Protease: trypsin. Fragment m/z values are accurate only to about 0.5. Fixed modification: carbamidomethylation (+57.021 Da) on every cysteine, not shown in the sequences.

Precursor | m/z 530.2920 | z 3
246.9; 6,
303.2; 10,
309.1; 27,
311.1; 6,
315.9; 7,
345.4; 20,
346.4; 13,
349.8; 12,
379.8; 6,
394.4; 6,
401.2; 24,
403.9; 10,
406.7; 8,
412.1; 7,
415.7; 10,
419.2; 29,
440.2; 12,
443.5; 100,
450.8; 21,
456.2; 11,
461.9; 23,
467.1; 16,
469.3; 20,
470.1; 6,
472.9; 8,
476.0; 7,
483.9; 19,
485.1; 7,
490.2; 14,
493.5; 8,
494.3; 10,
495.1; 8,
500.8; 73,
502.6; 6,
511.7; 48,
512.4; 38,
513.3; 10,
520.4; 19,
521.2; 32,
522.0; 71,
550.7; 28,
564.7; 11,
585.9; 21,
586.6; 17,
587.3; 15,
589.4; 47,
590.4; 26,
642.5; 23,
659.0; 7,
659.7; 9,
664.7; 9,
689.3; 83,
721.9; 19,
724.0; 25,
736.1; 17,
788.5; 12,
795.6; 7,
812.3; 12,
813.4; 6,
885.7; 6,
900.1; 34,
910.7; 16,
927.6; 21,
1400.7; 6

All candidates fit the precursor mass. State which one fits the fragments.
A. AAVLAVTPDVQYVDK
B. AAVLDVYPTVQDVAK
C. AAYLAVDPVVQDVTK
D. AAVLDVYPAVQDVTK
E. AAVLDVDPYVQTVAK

C fits best.

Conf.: high, 99%
Peak labels: y6^2 at 345.4 | b8^2 or b4-H2O at 401.2 | b4 at 419.2 | y8^2 at 443.5 | b9^2 at 450.8 | b5 at 490.2 | y9^2 at 500.8 | y10^2 at 550.7 | b11^2 at 564.7 | y11^2 at 585.9 | b6 at 589.4 | y12^2 at 642.5 | y6 at 689.3 | b14^2 at 721.9 | y13^2 at 724.0 | y7 at 788.5